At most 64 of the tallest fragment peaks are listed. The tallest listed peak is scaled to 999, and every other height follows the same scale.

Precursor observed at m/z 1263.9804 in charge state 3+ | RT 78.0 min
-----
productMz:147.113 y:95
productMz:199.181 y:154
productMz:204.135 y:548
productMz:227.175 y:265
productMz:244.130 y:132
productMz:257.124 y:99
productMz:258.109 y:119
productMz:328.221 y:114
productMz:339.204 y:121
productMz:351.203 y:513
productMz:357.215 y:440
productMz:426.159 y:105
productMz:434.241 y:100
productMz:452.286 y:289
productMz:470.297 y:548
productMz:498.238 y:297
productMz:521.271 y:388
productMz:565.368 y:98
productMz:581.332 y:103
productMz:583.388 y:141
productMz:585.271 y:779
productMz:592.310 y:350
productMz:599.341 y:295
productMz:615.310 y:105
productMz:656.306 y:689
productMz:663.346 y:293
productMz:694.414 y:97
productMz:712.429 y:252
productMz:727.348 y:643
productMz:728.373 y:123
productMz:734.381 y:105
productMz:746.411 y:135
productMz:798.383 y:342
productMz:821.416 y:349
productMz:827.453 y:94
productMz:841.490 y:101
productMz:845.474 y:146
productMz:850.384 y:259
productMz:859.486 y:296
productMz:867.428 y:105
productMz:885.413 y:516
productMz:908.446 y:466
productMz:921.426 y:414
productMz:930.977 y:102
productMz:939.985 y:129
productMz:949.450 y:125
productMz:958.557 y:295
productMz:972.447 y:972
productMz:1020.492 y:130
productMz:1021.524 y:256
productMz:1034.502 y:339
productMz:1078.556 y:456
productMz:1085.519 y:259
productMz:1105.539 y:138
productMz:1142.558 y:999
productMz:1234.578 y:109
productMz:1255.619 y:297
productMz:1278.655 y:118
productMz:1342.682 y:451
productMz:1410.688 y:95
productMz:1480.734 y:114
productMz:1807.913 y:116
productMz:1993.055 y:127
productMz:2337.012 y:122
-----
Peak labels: 147.113 is y1 | 204.135 is y2 | 351.203 is y3 | 498.238 is y4 | 585.271 is y5 | 656.306 is y6 | 727.348 is y7 | 798.383 is y8 | 885.413 is y9 | 972.447 is y10 | 1085.519 is y11 | 1142.558 is y12 | 1255.619 is y13 | 1342.682 is y14 | 227.175 is b2 | 328.221 is b3 | 470.297 is b5 | 583.388 is b6 | 712.429 is b7 | 859.486 is b8 | 958.557 is b9 | 1807.913 is b17 | 939.985 is b18++ | 434.241 is y4-CH4SO | 521.271 is y5-CH4SO | 592.310 is y6-CH4SO | 663.346 is y7-CH4SO | 734.381 is y8-CH4SO | 821.416 is y9-CH4SO | 908.446 is y10-CH4SO | 1078.556 is y12-CH4SO | 452.286 is b5-H2O | 565.368 is b6-H2O | 694.414 is b7-H2O | 841.490 is b8-H2O | 930.977 is b18-H2O++ | 199.181 is a2 | 244.130 is internal TAA | 257.124 is internal GAQ | 258.109 is internal AEG | 357.215 is internal LTAA
Rank 1: ILTAALEFVPAHGWTAEAIAEGAQSLGLSSAAASM[+15.9949]FGK (0.99)
Chemical formula: C170H265N43O53S | Calculated monoisotopic mass: 3788.9084 Da | Error: +2.9 ppm | Share of listed intensity explained: 79% | Source protein: Ubiquinone biosynthesis protein COQ9, mitochondrial (COQ9, O75208) | Protein positions: 103-140 | Organism: Homo sapiens | Measured neutral mass: 3788.919 Da | Stretches of unproven order: P10-E17, I19-Q24

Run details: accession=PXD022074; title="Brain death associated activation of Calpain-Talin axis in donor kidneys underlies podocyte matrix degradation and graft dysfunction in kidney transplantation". Source species: Homo sapiens. Recorded for this sample: run type: fraction series; material: kidney cortex biopsy, pooled; fraction: gel slice 17. Digestion protease: trypsin. Measurements were performed with Q Exactive HF as the instrument.